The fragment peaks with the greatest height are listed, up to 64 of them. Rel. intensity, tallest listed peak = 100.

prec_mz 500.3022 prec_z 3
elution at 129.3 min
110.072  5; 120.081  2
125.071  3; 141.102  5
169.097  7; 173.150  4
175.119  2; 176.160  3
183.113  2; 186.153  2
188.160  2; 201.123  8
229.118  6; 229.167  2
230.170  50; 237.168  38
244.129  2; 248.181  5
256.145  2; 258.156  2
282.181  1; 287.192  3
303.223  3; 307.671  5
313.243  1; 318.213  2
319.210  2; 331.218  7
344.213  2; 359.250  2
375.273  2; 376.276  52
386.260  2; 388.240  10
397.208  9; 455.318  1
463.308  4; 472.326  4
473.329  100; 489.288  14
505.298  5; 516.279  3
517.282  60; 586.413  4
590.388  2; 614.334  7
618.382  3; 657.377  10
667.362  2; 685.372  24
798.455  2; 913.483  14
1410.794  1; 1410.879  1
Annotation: 376.276 -> y1; 473.329 -> y2; 237.168 -> y2^2+; 586.413 -> y3; 331.218 -> b1; 388.240 -> b2; 517.282 -> b3; 614.334 -> b4; 685.372 -> b5; 798.455 -> b6; 913.483 -> b7; 359.250 -> y1-NH3; 455.318 -> y2-H2O; 667.362 -> b5-H2O; 303.223 -> a1; 489.288 -> a3; 657.377 -> a5; 141.102 -> int PA-CO; 169.097 -> int PA; 201.123 -> int LD-CO; 229.118 -> int LD; 282.181 -> int PAL; 397.208 -> int PALD; 230.170 -> cleaved tag
ID: [TMT6plex]-TGEPALDLPK[TMT6plex]
Est. probability: 0.99
Modifications: a TMT 6/10/11-plex tag on the N-terminus and a TMT 6/10/11-plex tag on K10
Chemical formula: C62[13C]8H117N13[15N]2O20
Precursor error: +2.6 ppm
Bond coverage: 9 of 9
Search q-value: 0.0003
Protein: Photosystem II CP47 reaction center protein (psbB, Q4G3C5)
Precursor neutral mass: 1497.885 Da
Order not shown by the fragments: none

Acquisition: The sample was prepared from Emiliania huxleyi. The proteins were cleaved with trypsin. Recorded with HCD fragmentation (instrument: Q Exactive HF).